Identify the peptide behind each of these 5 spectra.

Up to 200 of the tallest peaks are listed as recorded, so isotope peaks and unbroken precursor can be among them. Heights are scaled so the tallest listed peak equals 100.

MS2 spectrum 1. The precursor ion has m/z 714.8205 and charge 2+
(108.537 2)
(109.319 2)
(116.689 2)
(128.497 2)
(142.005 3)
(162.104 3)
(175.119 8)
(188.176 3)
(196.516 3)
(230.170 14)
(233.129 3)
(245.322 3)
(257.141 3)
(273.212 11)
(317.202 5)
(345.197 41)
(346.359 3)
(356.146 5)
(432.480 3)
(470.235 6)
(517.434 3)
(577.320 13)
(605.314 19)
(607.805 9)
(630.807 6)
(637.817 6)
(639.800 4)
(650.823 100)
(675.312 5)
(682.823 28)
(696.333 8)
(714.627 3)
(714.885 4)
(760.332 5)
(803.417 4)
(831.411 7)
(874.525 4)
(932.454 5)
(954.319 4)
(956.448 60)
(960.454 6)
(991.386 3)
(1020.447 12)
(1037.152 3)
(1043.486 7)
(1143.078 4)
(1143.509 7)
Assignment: [+229.1629]-DPYPEEM[+15.9949]M[+15.9949]R (almost certain)
Peak labels: 175.119 y1, 230.170 tag ion, 317.202 a1, 345.197 b1, 356.146 internal PEE, 577.320 a3, 605.314 b3, 682.823 prec-CH4SO²⁺, 760.332 y6-CH4SO, 803.417 a5, 831.411 b5, 932.454 a6, 960.454 b6, 1020.447 y8-CH4SO, 1043.486 b7-CH4SO

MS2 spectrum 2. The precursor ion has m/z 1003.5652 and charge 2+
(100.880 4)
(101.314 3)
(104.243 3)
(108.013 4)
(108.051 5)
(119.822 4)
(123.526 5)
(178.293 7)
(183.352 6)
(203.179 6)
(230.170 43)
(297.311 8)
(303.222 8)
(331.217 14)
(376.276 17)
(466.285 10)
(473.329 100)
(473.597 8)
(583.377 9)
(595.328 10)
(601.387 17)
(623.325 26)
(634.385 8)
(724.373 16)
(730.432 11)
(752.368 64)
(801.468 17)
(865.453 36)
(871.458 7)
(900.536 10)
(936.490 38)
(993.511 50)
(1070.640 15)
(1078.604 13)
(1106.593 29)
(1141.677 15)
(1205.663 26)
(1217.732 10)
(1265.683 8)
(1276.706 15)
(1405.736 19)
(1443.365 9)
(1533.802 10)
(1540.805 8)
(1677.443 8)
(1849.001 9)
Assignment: [+229.1629]-TYEEIAGLVAEQPK[+229.1629] (almost certain)
Peak labels: 230.170 tag ion, 303.222 a1, 331.217 b1, 376.276 y1, 466.285 a2, 473.329 y2, 583.377 y3-H2O, 595.328 a3, 601.387 y3, 623.325 b3, 724.373 a4, 730.432 y4, 752.368 b4, 801.468 y5, 865.453 b5, 900.536 y6, 936.490 b6, 993.511 b7, 1070.640 y8, 1078.604 a8, 1106.593 b8, 1141.677 y9, 1205.663 b9, 1276.706 b10, 1405.736 b11, 1533.802 b12

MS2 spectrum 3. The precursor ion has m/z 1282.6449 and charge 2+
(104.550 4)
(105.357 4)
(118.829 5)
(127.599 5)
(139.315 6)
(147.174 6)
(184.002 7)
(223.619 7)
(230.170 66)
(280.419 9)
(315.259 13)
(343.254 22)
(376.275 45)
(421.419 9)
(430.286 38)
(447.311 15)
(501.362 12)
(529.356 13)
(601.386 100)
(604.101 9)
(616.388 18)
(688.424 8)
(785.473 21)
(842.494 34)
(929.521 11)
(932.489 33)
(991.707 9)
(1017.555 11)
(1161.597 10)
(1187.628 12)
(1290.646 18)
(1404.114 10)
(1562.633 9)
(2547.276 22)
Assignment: [+229.1629]-LSVSSNDTQESGNSSGPSPGAK[+229.1629] (almost certain)
Peak labels: 230.170 tag ion, 315.259 a1, 343.254 b1, 376.275 y1, 430.286 b2, 447.311 y2, 501.362 a3, 529.356 b3, 601.386 y4, 616.388 b4, 688.424 y5, 785.473 y6, 842.494 y7, 929.521 y8, 932.489 b7, 1161.597 b9, 1187.628 y11, 1290.646 b10

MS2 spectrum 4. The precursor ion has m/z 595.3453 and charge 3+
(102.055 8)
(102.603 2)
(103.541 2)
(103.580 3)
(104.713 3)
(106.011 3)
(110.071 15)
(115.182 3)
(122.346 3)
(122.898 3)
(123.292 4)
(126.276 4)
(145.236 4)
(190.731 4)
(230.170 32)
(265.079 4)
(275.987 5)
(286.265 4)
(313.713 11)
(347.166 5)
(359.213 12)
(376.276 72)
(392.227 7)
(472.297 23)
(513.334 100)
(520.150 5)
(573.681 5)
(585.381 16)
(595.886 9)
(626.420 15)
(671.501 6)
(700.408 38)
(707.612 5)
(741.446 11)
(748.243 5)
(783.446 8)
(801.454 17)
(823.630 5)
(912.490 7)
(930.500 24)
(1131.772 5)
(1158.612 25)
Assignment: [+229.1629]-ELLDTELDLHK[+229.1629] (almost certain)
Peak labels: 102.055 Imm-E, 110.071 Imm-H, 230.170 tag ion, 313.713 y3²⁺, 359.213 b1, 376.276 y1, 472.297 b2, 513.334 y2, 585.381 b3, 626.420 y3, 700.408 b4, 741.446 y4, 783.446 b5-H2O, 801.454 b5, 912.490 b6-H2O, 930.500 b6, 1158.612 b8

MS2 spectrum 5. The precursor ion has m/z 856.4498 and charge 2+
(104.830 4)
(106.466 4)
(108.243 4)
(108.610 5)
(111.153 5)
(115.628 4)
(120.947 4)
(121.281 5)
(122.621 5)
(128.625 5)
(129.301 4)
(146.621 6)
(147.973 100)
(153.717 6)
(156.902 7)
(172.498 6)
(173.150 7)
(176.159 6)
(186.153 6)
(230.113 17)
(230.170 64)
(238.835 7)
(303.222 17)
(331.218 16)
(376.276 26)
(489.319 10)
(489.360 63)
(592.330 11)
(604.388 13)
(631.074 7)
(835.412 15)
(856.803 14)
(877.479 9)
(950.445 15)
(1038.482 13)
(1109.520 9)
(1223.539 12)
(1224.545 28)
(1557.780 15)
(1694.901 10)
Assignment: [+229.1629]-TFNQDDSADLK[+229.1629] (almost certain)
Peak labels: 230.170 tag ion, 303.222 a1, 331.218 b1, 376.276 y1, 489.360 y2, 592.330 b3, 604.388 y3, 835.412 b5, 877.479 y6, 950.445 b6, 1223.539 b9

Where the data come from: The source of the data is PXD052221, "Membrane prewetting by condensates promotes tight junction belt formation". The biological source of the sample is Canis lupus familiaris. Digested with trypsin. Spectra from Orbitrap Fusion Lumos.